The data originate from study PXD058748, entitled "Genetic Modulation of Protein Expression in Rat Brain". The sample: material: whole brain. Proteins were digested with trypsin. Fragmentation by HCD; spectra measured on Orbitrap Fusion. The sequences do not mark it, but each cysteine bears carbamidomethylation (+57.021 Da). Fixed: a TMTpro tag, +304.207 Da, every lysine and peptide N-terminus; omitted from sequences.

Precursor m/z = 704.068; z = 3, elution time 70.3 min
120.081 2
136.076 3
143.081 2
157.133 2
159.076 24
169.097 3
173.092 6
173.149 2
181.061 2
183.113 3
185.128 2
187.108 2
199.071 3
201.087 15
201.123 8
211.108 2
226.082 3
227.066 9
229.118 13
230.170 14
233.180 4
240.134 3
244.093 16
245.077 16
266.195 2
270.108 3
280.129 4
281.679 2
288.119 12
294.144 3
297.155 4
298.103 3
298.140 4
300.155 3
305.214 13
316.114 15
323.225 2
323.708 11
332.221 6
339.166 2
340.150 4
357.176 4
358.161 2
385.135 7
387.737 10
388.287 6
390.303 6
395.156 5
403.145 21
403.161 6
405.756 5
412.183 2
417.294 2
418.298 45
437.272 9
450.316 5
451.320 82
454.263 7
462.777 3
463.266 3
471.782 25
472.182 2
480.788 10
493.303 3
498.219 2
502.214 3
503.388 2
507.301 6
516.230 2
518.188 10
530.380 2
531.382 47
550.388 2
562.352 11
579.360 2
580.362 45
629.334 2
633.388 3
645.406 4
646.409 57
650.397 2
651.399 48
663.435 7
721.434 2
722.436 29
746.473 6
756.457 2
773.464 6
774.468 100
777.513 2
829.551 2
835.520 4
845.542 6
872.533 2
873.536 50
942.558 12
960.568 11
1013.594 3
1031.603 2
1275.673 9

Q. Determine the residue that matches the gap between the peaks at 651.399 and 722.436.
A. Subtraction gives 71.037, which matches the residue mass of alanine (A) (71.037).

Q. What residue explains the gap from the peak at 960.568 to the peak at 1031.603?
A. With a residue mass of 71.037, alanine (A) matches the gap of 71.035.

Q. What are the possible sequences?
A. LLDQVSAEDLAAEK [secure, 99%]

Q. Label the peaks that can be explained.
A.
774.468 → b4
451.320 → y1
646.409 → b3
873.536 → b5
651.399 → y3
531.382 → b2
418.298 → b1
580.362 → y2
722.436 → y4
159.076 → internal SA
403.145 → internal SAED
244.093 → internal DQ
245.077 → internal ED
201.087 → internal AE
316.114 → internal AED
229.118 → internal LD
305.214 → cleaved tag
942.558 → b6-H2O
288.119 → internal SAE
960.568 → b6
562.352 → y2-H2O
227.066 → internal ED-H2O
1275.673 → b9
201.123 → internal LD-CO
746.473 → a4
390.303 → a1
845.542 → a5
173.092 → internal AE-CO
357.176 → internal LDQ
835.520 → y5
340.150 → internal EDL-H2O
169.097 → internal VS-H2O
1013.594 → b7-H2O
298.103 → internal AED-H2O
300.155 → internal DLA
633.388 → y3-H2O
270.108 → internal SAE-H2O
187.108 → internal VS
1031.603 → b7
756.457 → b4-H2O
185.128 → internal LA
358.161 → internal EDL
143.081 → internal AA
157.133 → internal LA-CO
281.679 → y2-H2O++
503.388 → a2

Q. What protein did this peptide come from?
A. Biliverdin reductase A (Blvra, P46844), residues 261 to 274.

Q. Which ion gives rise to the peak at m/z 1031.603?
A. The peak at m/z 1031.603 belongs to b7, i.e. the first 7 residues (LLDQVSA), charge 1+.

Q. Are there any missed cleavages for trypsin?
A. The peptide contains none.

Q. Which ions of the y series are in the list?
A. y1, y2, y3, y4 and y5.